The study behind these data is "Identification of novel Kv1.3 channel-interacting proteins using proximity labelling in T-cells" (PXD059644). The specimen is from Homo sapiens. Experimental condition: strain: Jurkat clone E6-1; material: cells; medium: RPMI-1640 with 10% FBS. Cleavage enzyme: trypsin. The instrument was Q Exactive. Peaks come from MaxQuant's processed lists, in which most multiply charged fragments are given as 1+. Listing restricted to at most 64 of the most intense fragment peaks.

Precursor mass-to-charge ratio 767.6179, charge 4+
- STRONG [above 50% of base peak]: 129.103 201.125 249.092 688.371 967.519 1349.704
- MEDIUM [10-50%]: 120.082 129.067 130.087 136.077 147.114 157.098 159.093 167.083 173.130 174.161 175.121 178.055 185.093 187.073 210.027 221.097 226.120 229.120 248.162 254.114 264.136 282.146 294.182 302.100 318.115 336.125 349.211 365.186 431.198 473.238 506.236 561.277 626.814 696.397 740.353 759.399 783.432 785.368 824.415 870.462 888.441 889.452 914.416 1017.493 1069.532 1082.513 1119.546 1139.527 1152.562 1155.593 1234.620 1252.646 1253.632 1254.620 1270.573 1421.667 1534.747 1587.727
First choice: M[+15.9949]TSIGPAESHPHTPQMPPSTPSSSFLTTK, 99%
Modified residues: oxidation on M1
Monoisotopic mass: 3066.4427 Da
Error: -0.1 ppm
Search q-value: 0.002
Organism: Homo sapiens
Measured neutral mass: 3066.442 Da
Specificity: one end was not made by the enzyme
Order taken from the database: M1-T2, I4-G5, P6-Q15, S19-T20, S24-L26
Peak identities:
147.114 → y(1)+
248.162 → y(2)+
349.211 → y(3)+
696.397 → y(6)+
783.432 → y(7)+
870.462 → y(8)+
967.519 → y(9)+
1155.593 → y(11)+
1252.646 → y(12)+
1349.704 → y(13)+
249.092 → b(2)+
336.125 → b(3)+
506.236 → b(5)+
1587.727 → b(15)+
129.103 → y(1)-H2O+
130.087 → y(1)-NH3+
185.093 → b(2)-CH4SO+
318.115 → b(3)-H2O+
431.198 → b(4)-H2O+
785.368 → b(15)-H2O++
221.097 → a(2)+
226.120 → internal GPA
264.136 → internal PPS-H2O
282.146 → internal PPS
120.082 → immonium F